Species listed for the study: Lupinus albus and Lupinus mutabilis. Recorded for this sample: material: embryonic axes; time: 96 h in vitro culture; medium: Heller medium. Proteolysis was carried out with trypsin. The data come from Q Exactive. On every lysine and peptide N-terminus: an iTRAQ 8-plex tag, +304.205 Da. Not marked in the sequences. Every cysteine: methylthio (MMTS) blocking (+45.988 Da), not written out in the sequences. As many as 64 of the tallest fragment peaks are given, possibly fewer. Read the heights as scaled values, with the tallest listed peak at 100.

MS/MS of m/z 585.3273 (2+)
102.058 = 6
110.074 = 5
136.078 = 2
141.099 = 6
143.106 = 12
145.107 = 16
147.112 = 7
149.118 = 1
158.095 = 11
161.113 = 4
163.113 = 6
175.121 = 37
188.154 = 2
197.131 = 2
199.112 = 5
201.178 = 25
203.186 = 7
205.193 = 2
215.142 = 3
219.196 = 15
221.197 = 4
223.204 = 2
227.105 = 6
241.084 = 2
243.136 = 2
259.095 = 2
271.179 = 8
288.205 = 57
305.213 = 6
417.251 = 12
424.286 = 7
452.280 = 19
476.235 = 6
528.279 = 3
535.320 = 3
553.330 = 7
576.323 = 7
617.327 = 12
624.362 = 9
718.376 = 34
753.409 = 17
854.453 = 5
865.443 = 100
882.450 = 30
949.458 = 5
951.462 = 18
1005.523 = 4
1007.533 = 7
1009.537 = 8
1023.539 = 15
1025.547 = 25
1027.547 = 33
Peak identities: y1 175.121, y2 288.205, y3 417.251, y5 617.327, y6 718.376, b1 452.280, b2 553.330, b3 624.362, b4 753.409, b5 882.450, y1-NH3 158.095, y2-NH3 271.179, y4-H2O 528.279, b2-H2O 535.320, a1 424.286, a5 854.453, prec-H2O^2 576.323, EL-CO internal 215.142, EE-H2O internal 241.084, EL internal 243.136, EE internal 259.095, cleaved tag 305.213
Peptide call: FTAEELR (prob. 99%)
Mods: only the fixed ones
Elemental formula: C45[13C]7H84N13[15N]O16
Mass error: +0.5 ppm
Bonds covered: 6 of 6
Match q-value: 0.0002